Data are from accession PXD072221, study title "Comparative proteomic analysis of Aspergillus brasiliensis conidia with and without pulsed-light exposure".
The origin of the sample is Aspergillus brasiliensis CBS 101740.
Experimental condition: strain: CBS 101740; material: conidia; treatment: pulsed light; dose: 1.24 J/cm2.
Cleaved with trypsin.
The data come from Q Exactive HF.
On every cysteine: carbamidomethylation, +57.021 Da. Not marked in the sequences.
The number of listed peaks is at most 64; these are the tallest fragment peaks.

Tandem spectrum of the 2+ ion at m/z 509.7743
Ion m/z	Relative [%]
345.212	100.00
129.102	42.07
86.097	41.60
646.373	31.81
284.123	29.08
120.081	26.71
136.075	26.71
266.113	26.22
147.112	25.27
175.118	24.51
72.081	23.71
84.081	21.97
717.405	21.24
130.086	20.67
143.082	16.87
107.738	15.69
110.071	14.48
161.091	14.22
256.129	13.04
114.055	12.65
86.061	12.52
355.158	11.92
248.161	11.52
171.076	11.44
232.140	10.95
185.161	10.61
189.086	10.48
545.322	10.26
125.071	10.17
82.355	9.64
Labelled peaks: y1 +K (147.112), y2 +T (248.161), y3 +P (345.212), y5 +TV (545.322), y6 +T (646.373), y7 +A (717.405), b1 +(ac)-A (114.055), y1-18 (129.102), y1-17 (130.086), b3-18 (284.123), b4-18 (355.158), a1 (86.061), int. ST-28 (161.091), int. ST-18 (171.076), int. ST (189.086), immonium V (72.081), immonium K-17 (84.081)
ID: (ac)-ASTATTVPTK [firm]
Calculated monoisotopic mass: 1017.5342 Da | Precursor mass error: -0.2 ppm | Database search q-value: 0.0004 | Source protein: Ribosomal protein L30 ferredoxin-like fold domain-containing protein (ASPBRDRAFT_24561, A0A1L9UYV3) | Position in protein: 2-11